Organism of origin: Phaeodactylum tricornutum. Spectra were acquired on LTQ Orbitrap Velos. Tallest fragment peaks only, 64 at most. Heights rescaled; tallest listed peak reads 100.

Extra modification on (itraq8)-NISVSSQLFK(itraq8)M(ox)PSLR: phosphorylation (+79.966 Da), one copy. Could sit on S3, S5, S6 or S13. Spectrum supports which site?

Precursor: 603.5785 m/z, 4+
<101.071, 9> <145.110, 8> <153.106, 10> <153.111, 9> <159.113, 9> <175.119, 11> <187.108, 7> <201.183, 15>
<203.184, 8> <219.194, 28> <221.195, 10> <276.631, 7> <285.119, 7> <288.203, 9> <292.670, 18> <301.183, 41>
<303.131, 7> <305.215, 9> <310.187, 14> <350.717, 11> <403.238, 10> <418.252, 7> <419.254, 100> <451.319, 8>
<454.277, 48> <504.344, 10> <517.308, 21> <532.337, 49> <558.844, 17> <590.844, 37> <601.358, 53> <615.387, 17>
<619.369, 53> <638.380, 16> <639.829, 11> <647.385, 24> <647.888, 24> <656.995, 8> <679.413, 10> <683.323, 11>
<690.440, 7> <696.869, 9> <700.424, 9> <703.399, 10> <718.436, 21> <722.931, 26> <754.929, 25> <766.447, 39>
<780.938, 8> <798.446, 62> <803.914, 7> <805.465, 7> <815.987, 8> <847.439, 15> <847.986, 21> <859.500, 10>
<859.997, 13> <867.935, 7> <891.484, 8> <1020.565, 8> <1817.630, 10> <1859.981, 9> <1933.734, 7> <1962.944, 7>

Localized to S13: (itraq8)-NISVSSQLFK(itraq8)M(ox)PS(ph)LR. On the basis of y4++ at 276.631, y7++ at 639.829 and b7 at 1020.565, the site that fits is S13, not S6. y7++ at 639.829, y10++ at 803.914 and b7 at 1020.565 can be matched with the modification on S13, but not with it on S5. A modification at S13 accounts for b3 at 619.369, b4 at 718.436 and y11++ at 847.439, whereas one at S3 does not.

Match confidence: 99%
Ion assignments: 101.07: immonium Q, 159.11: int SV-CO, 175.12: y1, 187.11: int SV, 276.63: y4++, 285.12: int SSQ-H2O, 288.20: y2, 303.13: int SSQ, 305.22: tag ion, 419.25: b1, 454.28: y4-H3PO4, 504.34: a2, 517.31: y6-H3PO4++, 532.34: b2, 590.84: y7-H3PO4++, 601.36: b3-H2O, 619.37: b3, 639.83: y7++, 647.39: y8-H3PO4++, 647.89: y8-H3PO4++ M+1, 690.44: a4, 700.42: b4-H2O, 718.44: b4, 754.93: y10-H3PO4++, 798.45: y11-H3PO4++, 803.91: y10++, 805.47: b5, 847.44: y11++, 847.99: b10-H2O++, 891.48: y13-H3PO4++, 1020.57: b7